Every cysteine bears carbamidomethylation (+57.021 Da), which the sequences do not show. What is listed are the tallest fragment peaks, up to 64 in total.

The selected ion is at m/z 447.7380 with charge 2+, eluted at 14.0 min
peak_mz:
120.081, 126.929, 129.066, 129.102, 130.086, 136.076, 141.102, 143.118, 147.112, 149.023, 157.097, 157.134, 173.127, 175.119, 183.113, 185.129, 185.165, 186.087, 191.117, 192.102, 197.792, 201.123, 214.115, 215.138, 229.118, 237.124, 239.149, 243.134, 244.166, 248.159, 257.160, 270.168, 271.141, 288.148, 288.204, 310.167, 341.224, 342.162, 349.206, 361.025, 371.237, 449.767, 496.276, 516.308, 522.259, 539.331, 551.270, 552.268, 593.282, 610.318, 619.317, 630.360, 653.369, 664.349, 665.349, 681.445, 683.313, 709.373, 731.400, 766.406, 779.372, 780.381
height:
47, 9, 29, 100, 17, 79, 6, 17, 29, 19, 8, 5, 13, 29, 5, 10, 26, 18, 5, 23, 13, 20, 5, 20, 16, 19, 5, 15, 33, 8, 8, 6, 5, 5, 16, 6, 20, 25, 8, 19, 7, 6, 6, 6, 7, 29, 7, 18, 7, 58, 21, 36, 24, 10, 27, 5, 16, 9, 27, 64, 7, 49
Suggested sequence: GAGVNFTTK
How sure: confident, 99%
Modified residues: none | Molecular formula: C39H63N11O13 | Precursor mass error: +0.9 ppm | Matched intensity: 33% | Bonds covered: 7 of 8 | Protein: Ankyrin-3 (Ank3, A0A2B4SBY2) | Protein positions: 62-70 | Organism: Stylophora pistillata
Marked peaks: immonium F (120.081), b2 (129.066), y1-H2O (129.102), y1-NH3 (130.086), y1 (147.112), b3 (186.087), y2 (248.159), GVN internal (271.141), y3 (349.206), y4 (496.276), y5-NH3 (593.282), y5 (610.318), y7 (766.406)

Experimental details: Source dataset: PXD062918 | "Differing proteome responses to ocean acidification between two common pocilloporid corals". Species of origin: Stylophora pistillata. Conditions of this sample: material: whole body tissue; treatment: seawater pCO2 ~940 ppm; time: 62 days; medium: seawater at 28 C; method: Q Exactive HF, label-free. The digest was prepared with trypsin. Which fragmentation method? HCD.